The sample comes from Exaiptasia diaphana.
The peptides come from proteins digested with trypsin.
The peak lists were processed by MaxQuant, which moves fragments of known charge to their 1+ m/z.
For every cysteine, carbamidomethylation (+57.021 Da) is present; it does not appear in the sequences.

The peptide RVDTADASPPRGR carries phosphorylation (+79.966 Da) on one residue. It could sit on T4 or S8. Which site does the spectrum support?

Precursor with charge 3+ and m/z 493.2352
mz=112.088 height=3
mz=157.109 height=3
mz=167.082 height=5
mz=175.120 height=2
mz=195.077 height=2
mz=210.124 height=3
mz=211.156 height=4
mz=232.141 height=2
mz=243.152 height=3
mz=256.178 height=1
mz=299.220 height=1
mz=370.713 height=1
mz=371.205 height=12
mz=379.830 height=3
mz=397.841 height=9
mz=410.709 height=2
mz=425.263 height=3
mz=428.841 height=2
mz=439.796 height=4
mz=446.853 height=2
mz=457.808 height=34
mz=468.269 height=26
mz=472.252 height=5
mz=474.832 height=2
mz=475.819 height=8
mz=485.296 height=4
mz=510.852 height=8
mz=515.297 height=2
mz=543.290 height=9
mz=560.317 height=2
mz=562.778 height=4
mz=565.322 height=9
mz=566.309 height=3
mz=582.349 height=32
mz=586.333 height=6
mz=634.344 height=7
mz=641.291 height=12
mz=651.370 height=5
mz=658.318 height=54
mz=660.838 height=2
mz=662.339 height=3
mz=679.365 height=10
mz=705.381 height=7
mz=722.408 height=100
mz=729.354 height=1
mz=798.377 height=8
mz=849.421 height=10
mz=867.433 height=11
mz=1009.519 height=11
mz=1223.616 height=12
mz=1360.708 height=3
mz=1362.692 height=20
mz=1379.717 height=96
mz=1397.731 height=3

b4 at 472.252, b5 at 543.290 and b6 at 658.318 will fit S8 but will not fit T4. S8 bears the modification, and the peptide is RVDTADAS(+79.97)PPRGR.

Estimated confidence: firm
Assigned peaks:
| m/z | ion |
|---|---|
| 112.088 | imm R-17 |
| 157.109 | y1-18 |
| 175.120 | y1 |
| 232.141 | y2 |
| 243.152 | y4^2 |
| 256.178 | b2 |
| 371.205 | b3 |
| 468.269 | y4-17 |
| 472.252 | b4 |
| 485.296 | y4 |
| 515.297 | a5 |
| 543.290 | b5 |
| 562.778 | y11-98^2 |
| 565.322 | y5-17 |
| 582.349 | y5 |
| 641.291 | b6-17 |
| 651.370 | y6-98 |
| 658.318 | b6 |
| 722.408 | y7-98 |
| 729.354 | b7 |
| 798.377 | b8-98 |
| 1009.519 | y10-98 |
| 1223.616 | y12-98 |